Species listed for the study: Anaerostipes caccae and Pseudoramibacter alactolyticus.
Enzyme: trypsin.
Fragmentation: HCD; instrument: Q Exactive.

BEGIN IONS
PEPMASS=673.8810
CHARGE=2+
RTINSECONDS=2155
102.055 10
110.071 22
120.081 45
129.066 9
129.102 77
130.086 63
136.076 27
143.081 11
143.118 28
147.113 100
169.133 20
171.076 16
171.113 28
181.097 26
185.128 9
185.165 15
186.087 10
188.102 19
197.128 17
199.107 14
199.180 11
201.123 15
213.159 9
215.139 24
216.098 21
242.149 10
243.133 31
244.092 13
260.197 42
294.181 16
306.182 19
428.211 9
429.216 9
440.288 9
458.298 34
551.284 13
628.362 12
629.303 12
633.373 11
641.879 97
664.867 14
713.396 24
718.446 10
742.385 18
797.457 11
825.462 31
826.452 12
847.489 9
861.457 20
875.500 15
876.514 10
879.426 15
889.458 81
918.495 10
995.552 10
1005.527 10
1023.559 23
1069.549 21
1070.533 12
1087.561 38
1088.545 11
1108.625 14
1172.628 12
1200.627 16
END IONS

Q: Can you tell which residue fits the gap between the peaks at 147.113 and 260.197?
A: The spacing comes out at 113.084. That corresponds to leucine or isoleucine (L/I), residue mass 113.084.

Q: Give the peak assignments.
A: 147.11 y1; 260.20 y2; 458.30 y4; 718.45 y6; 629.30 b5; 742.39 b6; 889.46 b7; 1087.56 b9; 1200.63 b10; 129.10 y1-18; 130.09 y1-17; 440.29 y4-18; 294.18 y5-18(2+); 181.10 b2-64; 825.46 b7-64; 1023.56 b9-64; 1069.55 b9-18; 1070.53 b9-17; 861.46 a7; 641.88 precursor-64(2+); 664.87 precursor-18(2+); 120.08 imm F

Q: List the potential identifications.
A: M(ox)PLRDIFPTIK (0.98)

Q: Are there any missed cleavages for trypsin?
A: 1, located after R4.

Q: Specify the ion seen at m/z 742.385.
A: Identity of m/z 742.385: b6 - the first 6 residues (MPLRDI), charge 1+.

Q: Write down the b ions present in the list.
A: b5, b6, b7, b9 and b10.

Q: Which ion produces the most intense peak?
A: m/z 147.113 is labelled y1, which refers to the last residue (K), charge 1+.